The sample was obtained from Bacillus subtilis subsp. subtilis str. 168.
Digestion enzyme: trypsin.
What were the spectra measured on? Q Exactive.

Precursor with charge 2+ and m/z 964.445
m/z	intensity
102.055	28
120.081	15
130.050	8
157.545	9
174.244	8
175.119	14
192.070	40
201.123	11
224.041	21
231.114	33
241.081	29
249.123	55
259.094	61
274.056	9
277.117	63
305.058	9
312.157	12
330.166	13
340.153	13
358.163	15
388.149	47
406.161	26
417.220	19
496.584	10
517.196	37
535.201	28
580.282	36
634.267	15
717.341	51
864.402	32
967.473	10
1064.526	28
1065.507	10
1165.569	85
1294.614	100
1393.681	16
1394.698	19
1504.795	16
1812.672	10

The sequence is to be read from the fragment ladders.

The neutral mass is 1926.875 Da for the 2+ precursor at m/z 964.445.

With water plus a proton (19.018) as the starting point, the y ladder from the C-terminus reads:
y1 175.119: +156.101 = R
y3 417.220: +242.101 = a gap that could be N + Q
y4 580.282: +163.062 = Y
y5 717.341: +137.059 = H
y6 864.402: +147.061 = F
y8 1064.526: +200.124 = a gap that could be L/I + S, or T + V
y9 1165.569: +101.043 = T
y10 1294.614: +129.045 = E
y11 1393.681: +99.067 = V
MH+ exceeds the last y ion by 534.20, corresponding to an unresolved gap

b series | from N-terminus | start H+ (1.007):
b2 277.117: +276.110 = a gap that could be E + F
b3 406.161: +129.044 = E
b4 535.201: +129.040 = E
b5 634.267: +99.066 = V

These singly charged ions give only part of the sequence: [276.110]EEVET[200.124]FHY[242.101]R.

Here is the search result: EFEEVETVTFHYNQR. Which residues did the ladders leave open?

276.110 Da is EF, whose residues add up to 276.111.
200.124 Da is VT, whose residues add up to 200.116.
242.101 Da is NQ, whose residues add up to 242.102.
The peptide's calculated mass is 1926.875 Da.

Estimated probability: 0.99
Ion assignments: [(102.06, "a1"), (120.08, "imm F"), (175.12, "y1"), (201.12, "int(TV)"), (241.08, "int(EE-H2O)"), (249.12, "a2"), (259.09, "int(EE)"), (277.12, "b2"), (312.16, "int(VET-H2O)"), (330.17, "int(VET)"), (358.16, "int(EEV)"), (388.15, "b3-H2O"), (406.16, "b3"), (417.22, "y3"), (517.20, "b4-H2O"), (535.20, "b4"), (580.28, "y4"), (634.27, "b5"), (717.34, "y5"), (864.40, "y6"), (1064.53, "y8"), (1165.57, "y9"), (1294.61, "y10"), (1393.68, "y11")]